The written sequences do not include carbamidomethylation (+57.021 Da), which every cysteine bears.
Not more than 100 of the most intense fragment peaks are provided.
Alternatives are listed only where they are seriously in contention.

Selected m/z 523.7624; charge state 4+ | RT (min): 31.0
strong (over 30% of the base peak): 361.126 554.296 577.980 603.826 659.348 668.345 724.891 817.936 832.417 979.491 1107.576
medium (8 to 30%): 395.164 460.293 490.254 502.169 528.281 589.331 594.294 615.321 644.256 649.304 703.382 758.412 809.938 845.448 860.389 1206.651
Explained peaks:
mz,ion
460.293,y_4
589.331,y_5
703.382,y_6
832.417,y_7
979.491,y_8
490.254,y_8 2+
1107.576,y_9
554.296,y_9 2+
1206.651,y_10
603.826,y_10 2+
668.345,y_11 2+
724.891,y_12 2+
817.936,y_13 2+
577.980,y_14 3+
644.256,b_5
649.304,b_16 3+
659.348,y_11-H2O 2+
528.281,int WIEV
Assignment: CAEPWIEVKFENEKQGK - 99%
Modifications: only the fixed ones
Elemental formula: C93H142N24O29S
Calculated monoisotopic mass: 2091.0095 Da
Error: +5.2 ppm
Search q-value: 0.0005
Protein: PsbP domain-containing protein 6, chloroplastic (PPD6, Q9LXX5)
Position in protein: 132-148
Protein's organism: Arabidopsis thaliana
Residues the ladder does not order: C1-E3, K14-G16

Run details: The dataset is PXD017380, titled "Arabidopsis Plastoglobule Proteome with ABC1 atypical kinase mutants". The biological material was derived from Arabidopsis thaliana. Sample details: strain: Col-0; time: 2.5 weeks growth; medium: soil, 16 hour photoperiod. Proteolysis was carried out with trypsin. Analysis was carried out on Q Exactive.